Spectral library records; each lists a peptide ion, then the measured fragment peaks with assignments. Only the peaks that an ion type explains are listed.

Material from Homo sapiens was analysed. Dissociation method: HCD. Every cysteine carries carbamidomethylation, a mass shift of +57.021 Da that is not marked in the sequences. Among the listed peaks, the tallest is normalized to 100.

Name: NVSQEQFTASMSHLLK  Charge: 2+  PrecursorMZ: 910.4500
<pre>
m/z:110.07 I:11 label:immonium H
m/z:147.11 I:14 label:y1
m/z:186.12 I:100 label:a2
m/z:197.09 I:16 label:b2-NH3
m/z:214.12 I:73 label:b2
m/z:216.10 I:50 label:int. SQ
m/z:240.10 I:20 label:int. QE-H2O
m/z:251.15 I:15 label:int. HL
m/z:258.11 I:21 label:int. QE
m/z:260.20 I:16 label:y2
m/z:283.14 I:12 label:b3-H2O
m/z:338.18 I:21 label:int. SHL
m/z:345.14 I:30 label:int. SQE
m/z:373.28 I:16 label:y3
m/z:510.34 I:22 label:y4
m/z:558.25 I:16 label:b5
m/z:597.37 I:33 label:y5
m/z:815.45 I:57 label:y7
m/z:886.48 I:49 label:y8
m/z:987.53 I:79 label:y9
m/z:1116.59 I:14 label:y10-H2O
m/z:1134.60 I:68 label:y10
m/z:1245.63 I:27 label:y11-NH3
m/z:1262.66 I:25 label:y11
m/z:1391.70 I:20 label:y12
m/z:1606.79 I:11 label:y14
</pre>
Probability correct: 99%